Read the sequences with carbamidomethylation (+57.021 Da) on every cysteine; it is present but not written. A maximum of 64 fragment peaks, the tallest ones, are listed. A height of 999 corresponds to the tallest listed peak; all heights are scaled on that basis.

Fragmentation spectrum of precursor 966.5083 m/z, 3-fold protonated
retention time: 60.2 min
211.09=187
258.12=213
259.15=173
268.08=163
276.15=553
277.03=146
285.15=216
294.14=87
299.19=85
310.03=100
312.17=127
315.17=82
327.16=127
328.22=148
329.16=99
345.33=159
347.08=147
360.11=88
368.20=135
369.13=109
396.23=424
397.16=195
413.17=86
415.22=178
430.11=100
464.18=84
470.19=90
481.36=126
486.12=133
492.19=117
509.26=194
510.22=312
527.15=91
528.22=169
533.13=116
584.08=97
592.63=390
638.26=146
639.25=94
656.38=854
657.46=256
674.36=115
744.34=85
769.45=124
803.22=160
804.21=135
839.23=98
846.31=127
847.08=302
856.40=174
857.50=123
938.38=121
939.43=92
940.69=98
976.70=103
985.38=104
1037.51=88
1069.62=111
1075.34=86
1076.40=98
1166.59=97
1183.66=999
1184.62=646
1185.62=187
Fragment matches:
345.33,y2
656.38,y5
769.45,y6
856.40,y7
985.38,y8
1183.66,y10
592.63,y10 2+
940.69,y17 2+
276.15,b2
347.08,b3
533.13,b5
1075.34,b10
327.16,y2-H2O
328.22,y2-NH3
1166.59,y10-NH3
258.12,b2-H2O
744.34,b7-NH3
657.46,y5 13C
857.50,y7 13C
1184.62,y10 13C
Possible identities:
* FQAGELDWAGMPLGQLPTESLPTLK[+70.0419]K (prob. 0.40)

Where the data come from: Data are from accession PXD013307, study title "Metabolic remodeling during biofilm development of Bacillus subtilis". Taxon: Bacillus subtilis subsp. subtilis NCIB 3610 = ATCC 6051 = DSM 10. The sample: strain: NCIB 3610; material: pellicle biofilm cells; time: 28 h. Proteins were cut into peptides with trypsin. How were the ions fragmented? By HCD. Fragment tolerance: 0.5 m/z.